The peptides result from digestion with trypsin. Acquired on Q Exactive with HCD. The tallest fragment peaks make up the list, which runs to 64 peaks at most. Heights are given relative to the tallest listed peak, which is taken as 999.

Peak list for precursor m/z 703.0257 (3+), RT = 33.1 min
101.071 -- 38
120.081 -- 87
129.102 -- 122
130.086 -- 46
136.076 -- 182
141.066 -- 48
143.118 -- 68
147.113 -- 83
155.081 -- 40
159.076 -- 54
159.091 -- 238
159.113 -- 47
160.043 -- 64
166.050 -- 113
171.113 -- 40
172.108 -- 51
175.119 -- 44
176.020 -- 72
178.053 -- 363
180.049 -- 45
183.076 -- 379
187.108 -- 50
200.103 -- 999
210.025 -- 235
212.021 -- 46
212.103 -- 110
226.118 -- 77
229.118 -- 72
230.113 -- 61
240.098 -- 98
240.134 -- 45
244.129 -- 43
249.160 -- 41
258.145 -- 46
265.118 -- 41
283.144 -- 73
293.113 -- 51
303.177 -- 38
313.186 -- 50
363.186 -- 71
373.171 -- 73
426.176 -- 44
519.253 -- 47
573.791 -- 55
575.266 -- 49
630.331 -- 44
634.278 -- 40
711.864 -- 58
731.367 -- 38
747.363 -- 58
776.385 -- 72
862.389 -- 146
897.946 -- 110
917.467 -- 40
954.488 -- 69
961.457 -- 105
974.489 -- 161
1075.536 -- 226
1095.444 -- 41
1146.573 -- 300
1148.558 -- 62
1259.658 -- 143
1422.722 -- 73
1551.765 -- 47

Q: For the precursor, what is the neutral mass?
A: A neutral mass of 2106.055 Da follows from (m/z − 1.00728) × 3.

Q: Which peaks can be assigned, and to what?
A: 147.113 -> y(1)+ +K | 363.186 -> y(3)+ +SE | 575.266 -> y(5)+ +PD | 731.367 -> y(6)+ +R | 917.467 -> y(8)+ +SV | 974.489 -> y(9)+ +G | 1075.536 -> y(10)+ +T | 1146.573 -> y(11)+ +A | 573.791 -> y(11)++ | 1259.658 -> y(12)+ +L | 630.331 -> y(12)++ | 1422.722 -> y(13)+ +Y | 711.864 -> y(13)++ | 1551.765 -> y(14)+ +E | 776.385 -> y(14)++ | 897.946 -> y(17)++ +GSV | 954.488 -> y(18)++ +I | 200.103 -> b(2)+ +AQ | 313.186 -> b(3)+ +I | 129.102 -> y(1)-H2O+ | 130.086 -> y(1)-NH3+ | 258.145 -> y(2)-H2O+ | 183.076 -> b(2)-NH3+ | 172.108 -> a(2)+ | 141.066 -> int. TG-H2O | 143.118 -> int. IG-CO | 159.076 -> int. TG | 159.113 -> int. SV-CO | 171.113 -> int. IG | 187.108 -> int. SV | 212.103 -> int. ATG-H2O | 226.118 -> int. GSV-H2O | 229.118 -> int. VE | 230.113 -> int. ATG | 244.129 -> int. GSV | 265.118 -> int. EY-CO | 293.113 -> int. EY | 373.171 -> int. GSVE | 101.071 -> Q immonium | 136.076 -> Y immonium

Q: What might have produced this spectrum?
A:
  AQIGSVEYLATGSVRPDSEK | 0.99

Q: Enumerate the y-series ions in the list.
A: y1, y3, y5, y6, y8, y9, y10, y11, y12, y13, y14, y17 and y18.

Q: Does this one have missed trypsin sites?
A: Missed cleavages: none.

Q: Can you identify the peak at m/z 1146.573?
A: Peak at m/z 1146.573, assigned y(11)+: the last 11 residues (ATGSVRPDSEK), charge 1+.